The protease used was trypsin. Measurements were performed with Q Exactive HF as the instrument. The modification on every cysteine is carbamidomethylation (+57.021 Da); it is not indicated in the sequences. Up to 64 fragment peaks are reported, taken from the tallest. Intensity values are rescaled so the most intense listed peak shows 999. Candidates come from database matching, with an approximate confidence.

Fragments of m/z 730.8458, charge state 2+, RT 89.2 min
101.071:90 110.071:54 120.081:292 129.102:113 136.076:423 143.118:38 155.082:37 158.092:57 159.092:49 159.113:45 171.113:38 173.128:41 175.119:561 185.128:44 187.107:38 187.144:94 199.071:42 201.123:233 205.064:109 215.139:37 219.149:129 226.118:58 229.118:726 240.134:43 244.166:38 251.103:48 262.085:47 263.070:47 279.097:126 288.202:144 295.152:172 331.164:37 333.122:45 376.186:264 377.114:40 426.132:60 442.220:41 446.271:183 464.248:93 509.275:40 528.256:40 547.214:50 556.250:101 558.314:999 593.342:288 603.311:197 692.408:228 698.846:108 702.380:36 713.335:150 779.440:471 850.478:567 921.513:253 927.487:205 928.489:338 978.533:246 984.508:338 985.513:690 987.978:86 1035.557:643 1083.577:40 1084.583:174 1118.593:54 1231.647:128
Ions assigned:
ion	m/z
y(1) +R	175.119
y(2) +L	288.202
y(4) +GT	446.271
y(5) +F	593.342
y(6) +V	692.408
y(7) +S	779.440
y(8) +A	850.478
y(9) +A	921.513
y(10) +G	978.533
y(11) +G	1035.557
b(2) +YD	279.097
b(3) +M(ox)	426.132
y(1)-NH3	158.092
y(11)-H2O++	509.275
y(12)-CH4SO	1118.593
b(6)-CH4SO	547.214
a(2)	251.103
prec-CH4SO++	698.846
internal SV-CO	159.113
internal SV	187.107
internal TL-CO	187.144
internal M(ox)G	205.064
internal TL	215.139
internal M(ox)GG	262.085
internal DM(ox)	263.070
internal M(ox)GGA	333.122
internal DM(ox)GG	377.114
Imm-F	120.081
Imm-Y	136.076
Plausible peptides:
- YDM(ox)GGAASVFGTLR 0.99
Modifications: oxidation on M3
Calculated mass: 1459.6766 Da
Backbone bonds with an ion: 11 of 13
Stretches of unproven order: Y1-D2, G11-T12